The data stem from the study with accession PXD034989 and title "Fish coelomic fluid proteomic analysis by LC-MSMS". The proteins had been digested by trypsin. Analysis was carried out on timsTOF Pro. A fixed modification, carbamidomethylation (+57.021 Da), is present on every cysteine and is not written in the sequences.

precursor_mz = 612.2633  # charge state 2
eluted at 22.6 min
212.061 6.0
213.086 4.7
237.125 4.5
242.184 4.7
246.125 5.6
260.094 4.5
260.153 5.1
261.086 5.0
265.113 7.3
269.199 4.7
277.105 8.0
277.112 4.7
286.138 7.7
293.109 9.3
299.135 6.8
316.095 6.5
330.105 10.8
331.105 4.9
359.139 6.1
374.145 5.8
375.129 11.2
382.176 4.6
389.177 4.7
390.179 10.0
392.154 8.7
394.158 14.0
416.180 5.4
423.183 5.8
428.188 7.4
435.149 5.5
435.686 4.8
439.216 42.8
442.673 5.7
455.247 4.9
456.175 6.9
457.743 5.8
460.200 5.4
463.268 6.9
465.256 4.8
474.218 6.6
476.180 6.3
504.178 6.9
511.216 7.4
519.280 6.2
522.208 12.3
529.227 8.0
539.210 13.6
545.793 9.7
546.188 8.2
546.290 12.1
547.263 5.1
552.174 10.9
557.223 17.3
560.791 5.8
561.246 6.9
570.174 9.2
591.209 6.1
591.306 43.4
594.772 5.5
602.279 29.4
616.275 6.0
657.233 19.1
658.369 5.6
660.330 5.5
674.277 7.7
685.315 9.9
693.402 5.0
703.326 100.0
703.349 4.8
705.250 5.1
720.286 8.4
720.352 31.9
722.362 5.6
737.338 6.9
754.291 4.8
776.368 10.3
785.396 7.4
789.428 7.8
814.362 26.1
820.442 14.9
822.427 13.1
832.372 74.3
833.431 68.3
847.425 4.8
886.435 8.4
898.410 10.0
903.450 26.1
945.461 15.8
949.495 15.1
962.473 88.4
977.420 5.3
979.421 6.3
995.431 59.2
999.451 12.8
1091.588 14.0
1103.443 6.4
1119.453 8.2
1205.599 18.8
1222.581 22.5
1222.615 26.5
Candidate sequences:
1) NNYETYYEK, 0.99
Mods: none
Molecular formula: C55H74N12O20
Monoisotopic mass: 1222.5142 Da
Bond coverage: 5 of 8
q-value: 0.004
Explained peaks: 374.145 b3-H2O; 375.129 b3-NH3; 392.154 b3; 394.158 int(YET); 439.216 y3; 456.175 int(YYE); 557.223 int(YETY); 602.279 y4; 685.315 y5-H2O; 703.326 y5; 814.362 y6-H2O; 832.372 y6; 977.420 y7-H2O; 995.431 y7
Likely interfering peptide: MKELEESISR (2+, m/z 611.31): 591.306 y5; 720.352 y6; 833.431 y7; 962.473 y8